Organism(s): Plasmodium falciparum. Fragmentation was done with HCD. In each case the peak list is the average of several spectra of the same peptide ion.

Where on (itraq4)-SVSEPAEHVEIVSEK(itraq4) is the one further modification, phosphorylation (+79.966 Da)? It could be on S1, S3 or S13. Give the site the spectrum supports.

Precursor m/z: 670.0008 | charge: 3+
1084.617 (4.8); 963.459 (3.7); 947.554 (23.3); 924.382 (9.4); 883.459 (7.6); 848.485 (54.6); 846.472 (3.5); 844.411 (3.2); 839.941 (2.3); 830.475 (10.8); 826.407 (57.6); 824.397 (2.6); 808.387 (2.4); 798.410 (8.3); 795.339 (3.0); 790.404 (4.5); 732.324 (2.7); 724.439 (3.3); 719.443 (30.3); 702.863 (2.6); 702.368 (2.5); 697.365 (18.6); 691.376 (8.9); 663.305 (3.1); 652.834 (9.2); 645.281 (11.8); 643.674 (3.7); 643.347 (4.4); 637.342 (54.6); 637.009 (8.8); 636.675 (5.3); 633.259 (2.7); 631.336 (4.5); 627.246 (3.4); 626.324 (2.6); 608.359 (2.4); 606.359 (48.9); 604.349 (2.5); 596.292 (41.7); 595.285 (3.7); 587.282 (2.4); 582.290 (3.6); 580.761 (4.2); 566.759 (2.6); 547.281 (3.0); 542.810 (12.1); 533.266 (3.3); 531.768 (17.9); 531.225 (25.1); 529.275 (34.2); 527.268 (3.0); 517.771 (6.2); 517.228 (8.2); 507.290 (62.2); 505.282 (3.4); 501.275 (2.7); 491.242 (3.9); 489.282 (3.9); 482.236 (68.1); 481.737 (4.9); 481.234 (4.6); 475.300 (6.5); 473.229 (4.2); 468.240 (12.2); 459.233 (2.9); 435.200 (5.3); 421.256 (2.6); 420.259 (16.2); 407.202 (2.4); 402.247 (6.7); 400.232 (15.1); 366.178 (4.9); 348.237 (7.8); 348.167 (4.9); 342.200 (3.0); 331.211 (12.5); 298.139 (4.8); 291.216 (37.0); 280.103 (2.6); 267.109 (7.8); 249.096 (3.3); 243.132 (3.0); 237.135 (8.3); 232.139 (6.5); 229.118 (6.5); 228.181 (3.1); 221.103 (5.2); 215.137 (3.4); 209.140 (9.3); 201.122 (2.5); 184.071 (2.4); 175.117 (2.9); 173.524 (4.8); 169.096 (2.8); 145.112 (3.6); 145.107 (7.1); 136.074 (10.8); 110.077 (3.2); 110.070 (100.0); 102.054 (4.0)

The fragment evidence, b1 at 232.139 and b2 at 331.211, agrees with S3 but not with S1. ion(s): y3 at 507.290, y4 at 606.359 and y6 at 848.485 | fits: S3 | does not fit: S13. The site is S3, that is, (itraq4)-SVS(ph)EPAEHVEIVSEK(itraq4).

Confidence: 99%
Fragment matches: 102.054 [imm. E]; 110.070 [imm. H]; 145.107 [tag ion]; 169.096 [int PA]; 201.122 [int VE-CO]; 209.140 [int HV-CO]; 215.137 [int EI-CO]; 229.118 [int VE]; 232.139 [b1]; 237.135 [int HV]; 243.132 [int EI]; 249.096 [int EH-H2O]; 267.109 [int EH]; 291.216 [y1]; 298.139 [int EPA]; 331.211 [b2]; 342.200 [int VEI]; 348.167 [int EHV-H2O]; 366.178 [int EHV]; 400.232 [b3-H3PO4]; 402.247 [y2-H2O]; 420.259 [y2]; 421.256 [y2 M+1]; 435.200 [int PAEH]; 482.236 [b8-H3PO4++]; 489.282 [y3-H2O]; 507.290 [y3]; 529.275 [b4-H3PO4]; 531.225 [b8++]; 531.768 [b9-H3PO4++]; 542.810 [y8++]; 580.761 [b9++]; 596.292 [b10-H3PO4++]; 606.359 [y4]; 626.324 [b5-H3PO4]; 627.246 [b4]; 637.342 [p-H3PO4+++]; 645.281 [b10++]; 652.834 [b11-H3PO4++]; 663.305 [int PAEHVE]; 691.376 [y11++]; 697.365 [b6-H3PO4]; 702.368 [b12-H3PO4++]; 702.863 [b12-H3PO4++ M+1]; 719.443 [y5]; 790.404 [y13-H3PO4++]; 795.339 [b6]; 826.407 [b7-H3PO4]; 830.475 [y6-H2O]; 839.941 [y14-H3PO4++]; 848.485 [y6]; 924.382 [b7]; 947.554 [y7]; 963.459 [b8-H3PO4]; 1084.617 [y8]